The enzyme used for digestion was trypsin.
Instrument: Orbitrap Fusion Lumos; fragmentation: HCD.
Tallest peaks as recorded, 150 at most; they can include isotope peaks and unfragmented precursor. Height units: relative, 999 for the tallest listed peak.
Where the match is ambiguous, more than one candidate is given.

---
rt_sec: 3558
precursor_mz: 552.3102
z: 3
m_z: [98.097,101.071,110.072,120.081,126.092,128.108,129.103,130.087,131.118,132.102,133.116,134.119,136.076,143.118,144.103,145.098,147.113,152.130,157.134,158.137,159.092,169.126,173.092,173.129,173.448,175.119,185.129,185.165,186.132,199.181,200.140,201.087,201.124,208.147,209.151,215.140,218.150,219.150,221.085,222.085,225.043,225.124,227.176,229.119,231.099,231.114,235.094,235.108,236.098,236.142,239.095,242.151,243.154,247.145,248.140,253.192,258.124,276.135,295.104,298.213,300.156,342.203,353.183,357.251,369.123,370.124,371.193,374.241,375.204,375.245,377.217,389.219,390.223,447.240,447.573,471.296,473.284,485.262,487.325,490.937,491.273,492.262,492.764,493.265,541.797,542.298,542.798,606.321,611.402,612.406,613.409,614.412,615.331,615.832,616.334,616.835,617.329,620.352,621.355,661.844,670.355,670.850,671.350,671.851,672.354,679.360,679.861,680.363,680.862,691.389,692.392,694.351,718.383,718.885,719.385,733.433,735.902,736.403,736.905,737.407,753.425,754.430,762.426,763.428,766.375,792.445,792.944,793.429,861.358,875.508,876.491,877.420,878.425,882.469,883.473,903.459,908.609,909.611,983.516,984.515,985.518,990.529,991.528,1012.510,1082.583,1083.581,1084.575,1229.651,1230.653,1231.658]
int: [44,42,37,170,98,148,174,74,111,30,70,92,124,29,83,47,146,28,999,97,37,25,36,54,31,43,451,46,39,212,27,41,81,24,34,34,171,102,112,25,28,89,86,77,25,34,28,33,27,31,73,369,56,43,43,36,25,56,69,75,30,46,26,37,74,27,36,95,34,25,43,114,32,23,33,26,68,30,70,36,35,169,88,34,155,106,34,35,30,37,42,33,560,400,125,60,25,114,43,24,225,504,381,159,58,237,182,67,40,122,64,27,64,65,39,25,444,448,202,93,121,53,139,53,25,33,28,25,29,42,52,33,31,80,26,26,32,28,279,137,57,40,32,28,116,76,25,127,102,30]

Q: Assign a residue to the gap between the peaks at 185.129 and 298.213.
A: Observed 113.084, residue mass 113.084, matched to leucine or isoleucine (L/I).

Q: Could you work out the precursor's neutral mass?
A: Take the m/z, subtract 1.00728, multiply what remains by 3, and you get 1653.909 Da.

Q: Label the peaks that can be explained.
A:
y1 +K	147.113
y2 +A	218.150
y4 +GV	374.241
y5 +I	487.325
y7 +HE	753.425
y7²⁺	377.217
y8 +E	882.469
y9 +T	983.516
y9²⁺	492.262
y10 +V	1082.583
y10²⁺	541.797
y11 +F	1229.651
y11²⁺	615.331
y12²⁺ +Q	679.360
y13²⁺ +L	735.902
y13³⁺	490.937
y14²⁺ +L	792.445
b2 +AL	185.129
b3 +L	298.213
y1-H2O	129.103
y1-NH3	130.087
y2-H2O	200.140
y2-NH3	201.124
y7-NH3	736.403
y11-H2O²⁺	606.321
y12-H2O²⁺	670.355
y12-NH3²⁺	670.850
a2	157.134
internal LL-CO	199.181
internal FV-CO	219.150
internal LL	227.176
internal TE	231.099
internal LQ	242.151
internal FV	247.145
internal QF-CO	248.140
internal QF	276.135
internal EIG	300.156
internal QFV	375.204
internal LQF	389.219
Imm-Q	101.071
Imm-H	110.072
Imm-F	120.081
a2+i	158.137
b2+i	186.132
internal LQ+i	243.154
y4+i	375.245
internal LQF+i	390.223
y13³⁺+i	491.273
y9²⁺+i	492.764
y9²⁺+2i	493.265
y10²⁺+i	542.298
y10²⁺+2i	542.798
y11²⁺+i	615.832
y11²⁺+2i	616.334
y11²⁺+3i	616.835
y12-NH3²⁺+i	671.350
y12-NH3²⁺+2i	671.851
y12-NH3²⁺+3i	672.354
y12²⁺+i	679.861
y12²⁺+2i	680.363
y12²⁺+3i	680.862
y7-NH3+i	737.407
y7+i	754.430
y14²⁺+i	792.944
y8+i	883.473
y9+i	984.515
y9+2i	985.518
y10+i	1083.581
y11+i	1230.653
y11+2i	1231.658

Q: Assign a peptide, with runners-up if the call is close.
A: ALLQFVTEHEIGVAK
Estimated confidence: 0.99